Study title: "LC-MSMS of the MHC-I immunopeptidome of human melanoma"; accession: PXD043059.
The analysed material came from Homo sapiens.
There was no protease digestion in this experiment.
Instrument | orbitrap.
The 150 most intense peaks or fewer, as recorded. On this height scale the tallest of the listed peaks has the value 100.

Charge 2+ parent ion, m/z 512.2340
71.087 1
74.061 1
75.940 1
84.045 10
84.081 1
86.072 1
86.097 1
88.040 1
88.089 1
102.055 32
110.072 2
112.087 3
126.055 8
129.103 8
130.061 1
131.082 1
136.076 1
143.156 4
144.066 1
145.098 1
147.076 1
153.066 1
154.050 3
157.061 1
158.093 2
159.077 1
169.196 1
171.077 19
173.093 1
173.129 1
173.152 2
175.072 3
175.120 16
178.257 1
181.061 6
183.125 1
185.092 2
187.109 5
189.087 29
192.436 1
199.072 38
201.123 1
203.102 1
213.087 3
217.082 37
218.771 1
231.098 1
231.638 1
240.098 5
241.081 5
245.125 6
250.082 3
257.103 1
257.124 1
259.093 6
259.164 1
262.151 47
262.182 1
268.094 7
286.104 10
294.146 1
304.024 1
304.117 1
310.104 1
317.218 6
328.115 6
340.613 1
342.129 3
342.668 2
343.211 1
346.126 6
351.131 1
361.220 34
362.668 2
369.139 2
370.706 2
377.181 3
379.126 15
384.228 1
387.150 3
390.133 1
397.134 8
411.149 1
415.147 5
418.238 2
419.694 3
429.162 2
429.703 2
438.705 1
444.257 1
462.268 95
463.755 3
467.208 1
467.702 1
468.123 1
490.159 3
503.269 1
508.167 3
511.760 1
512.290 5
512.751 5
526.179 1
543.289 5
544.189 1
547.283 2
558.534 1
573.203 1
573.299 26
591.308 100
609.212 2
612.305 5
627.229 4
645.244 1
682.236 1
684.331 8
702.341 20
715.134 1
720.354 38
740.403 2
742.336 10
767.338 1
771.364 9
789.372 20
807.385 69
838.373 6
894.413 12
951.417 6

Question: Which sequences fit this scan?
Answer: ESSEETVSR, probability 99%

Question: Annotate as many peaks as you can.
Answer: Imm-T (74.061), Imm-E-H2O (84.045), a1 (102.055), Imm-R-NH3 (112.087), int(SS-CO) (147.076), int(SS-H2O) (157.061), y1-NH3 (158.093), int(TV-CO) (173.129), int(SS) (175.072), y1 (175.120), int(VS) (187.109), a2 (189.087), b2-H2O (199.072), int(TV) (201.123), int(ET-CO) (203.102), int(ET-H2O) (213.087), b2 (217.082), int(ET) (231.098), y4++ (231.638), int(EE-H2O) (241.081), y2-NH3 (245.125), int(EE) (259.093), y2 (262.151), b3-H2O (286.104), b3 (304.117), int(SEE-H2O) (328.115), y3-H2O (343.211), int(SEE) (346.126), y3 (361.220), b4-H2O (415.147), y8-H2O++ (438.705), y4-H2O (444.257), y4 (462.268), b5-H2O (544.189), y5-H2O (573.299), y5 (591.308), b6-H2O (645.244), y6-H2O (702.341), y6 (720.354), y7-H2O (789.372), y7 (807.385), y8 (894.413)

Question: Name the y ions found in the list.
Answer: y1, y2, y3, y4, y5, y6, y7 and y8.

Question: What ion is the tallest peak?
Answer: At m/z 591.308 the ion is y5, which denotes the last 5 residues (ETVSR), charge 1+.